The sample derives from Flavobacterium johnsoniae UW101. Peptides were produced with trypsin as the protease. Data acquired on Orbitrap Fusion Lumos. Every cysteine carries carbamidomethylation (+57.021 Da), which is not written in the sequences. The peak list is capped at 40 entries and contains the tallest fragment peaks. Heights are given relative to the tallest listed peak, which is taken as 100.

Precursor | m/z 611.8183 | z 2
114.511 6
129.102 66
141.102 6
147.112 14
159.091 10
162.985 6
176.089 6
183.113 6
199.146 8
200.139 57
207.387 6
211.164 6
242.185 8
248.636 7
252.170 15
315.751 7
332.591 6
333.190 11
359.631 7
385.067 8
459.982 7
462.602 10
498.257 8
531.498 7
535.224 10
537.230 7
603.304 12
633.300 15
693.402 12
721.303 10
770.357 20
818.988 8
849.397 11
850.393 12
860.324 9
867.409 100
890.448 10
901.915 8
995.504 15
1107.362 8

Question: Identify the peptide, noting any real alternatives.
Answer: NIKPHGNEWK (99%)

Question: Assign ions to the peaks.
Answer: 129.102 = y1-18, 147.112 = y1, 159.091 = immonium W, 200.139 = a2, 242.185 = int IK, 333.190 = y2, 498.257 = y8(2+), 535.224 = int PHGNE, 603.304 = precursor-17(2+), 633.300 = y5, 721.303 = int PHGNEW, 770.357 = y6, 849.397 = y7-18, 850.393 = y7-17, 867.409 = y7, 890.448 = b8, 995.504 = y8

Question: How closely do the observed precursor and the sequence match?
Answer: -2.8 ppm, based on a calculated m/z of 611.8200.

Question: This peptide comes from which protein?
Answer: SprT-like domain-containing protein (Fjoh_0451, A5FMT6), residues 82 to 91.

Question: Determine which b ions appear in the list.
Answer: b8.